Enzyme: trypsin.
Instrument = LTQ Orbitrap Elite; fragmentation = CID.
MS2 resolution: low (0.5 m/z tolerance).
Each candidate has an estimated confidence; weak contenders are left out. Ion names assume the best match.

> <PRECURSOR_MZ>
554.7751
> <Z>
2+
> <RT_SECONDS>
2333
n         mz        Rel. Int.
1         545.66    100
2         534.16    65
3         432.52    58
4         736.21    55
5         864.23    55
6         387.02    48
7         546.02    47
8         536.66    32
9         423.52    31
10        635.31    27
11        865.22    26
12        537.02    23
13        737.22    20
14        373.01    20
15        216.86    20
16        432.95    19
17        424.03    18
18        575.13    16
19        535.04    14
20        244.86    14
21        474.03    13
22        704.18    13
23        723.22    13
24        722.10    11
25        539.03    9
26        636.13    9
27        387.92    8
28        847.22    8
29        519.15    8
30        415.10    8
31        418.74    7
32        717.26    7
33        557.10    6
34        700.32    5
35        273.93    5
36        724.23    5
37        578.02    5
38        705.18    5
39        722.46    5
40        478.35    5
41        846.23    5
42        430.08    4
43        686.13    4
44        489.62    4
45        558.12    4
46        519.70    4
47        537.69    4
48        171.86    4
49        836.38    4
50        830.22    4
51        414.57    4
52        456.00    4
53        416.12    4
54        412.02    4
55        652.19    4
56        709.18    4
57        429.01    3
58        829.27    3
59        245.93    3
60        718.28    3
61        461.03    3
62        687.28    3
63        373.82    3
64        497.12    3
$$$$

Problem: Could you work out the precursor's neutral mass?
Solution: Subtract 1.00728 from the m/z and multiply the result by 2: 1107.536 Da.

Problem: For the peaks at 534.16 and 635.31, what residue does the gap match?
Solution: A difference of 101.15 is observed; it matches threonine (T), residue mass 101.05.

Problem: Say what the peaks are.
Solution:
545.66 p-H2O++
534.16 y4
432.52 y7++
736.21 y6
864.23 y7
387.02 y3
635.31 y5
865.22 y7 M+1
737.22 y6 M+1
373.01 b3
216.86 a2
575.13 b5
535.04 y4 M+1
244.86 b2
474.03 b4
704.18 b6-H2O
722.10 b6
636.13 y5 M+1
387.92 y3 M+1
847.22 y7-NH3
557.10 b5-H2O
846.23 y7-H2O
456.00 b4-H2O
373.82 b3 M+1

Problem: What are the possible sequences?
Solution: MIQTTFPDR
How sure: almost certain, 99%

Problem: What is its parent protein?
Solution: Orotate phosphoribosyltransferase (pyrE, B5ZNS6, Rhizobium leguminosarum), residues 1 to 9; it is shared, with other genes numbering 1.